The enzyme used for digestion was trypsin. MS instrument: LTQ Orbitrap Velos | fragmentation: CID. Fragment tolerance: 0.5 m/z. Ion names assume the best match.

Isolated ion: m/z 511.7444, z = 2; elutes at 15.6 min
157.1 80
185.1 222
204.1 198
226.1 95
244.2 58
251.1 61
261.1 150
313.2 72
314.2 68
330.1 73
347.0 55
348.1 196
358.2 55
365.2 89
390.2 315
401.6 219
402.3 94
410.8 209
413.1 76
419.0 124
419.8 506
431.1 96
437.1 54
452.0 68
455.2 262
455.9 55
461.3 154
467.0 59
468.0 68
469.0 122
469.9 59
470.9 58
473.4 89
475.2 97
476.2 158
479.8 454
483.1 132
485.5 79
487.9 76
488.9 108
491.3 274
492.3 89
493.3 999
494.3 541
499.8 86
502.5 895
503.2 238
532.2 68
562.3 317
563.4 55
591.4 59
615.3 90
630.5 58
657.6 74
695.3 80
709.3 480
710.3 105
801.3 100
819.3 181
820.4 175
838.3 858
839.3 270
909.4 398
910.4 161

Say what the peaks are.
y2 +GK: 204.1
y4 +GE: 390.2
y5 +T: 491.3
y6 +A: 562.3
y7 +M(ox): 709.3
y8 +E: 838.3
y8 2+: 419.8
y9 +A: 909.4
y9 2+: 455.2
b2 +IA: 185.1
b3 +E: 314.2
b4 +M(ox): 461.3
b5 +A: 532.2
b8 +TGE: 819.3
b6-H2O: 615.3
b8-H2O: 801.3
a2: 157.1
parent-H2O 2+: 502.5
y5 isotope: 492.3
y6 isotope: 563.4
y7 isotope: 710.3
y8 isotope: 839.3
y9 isotope: 910.4

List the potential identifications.
  IAEM(ox)ATGEGK - 0.99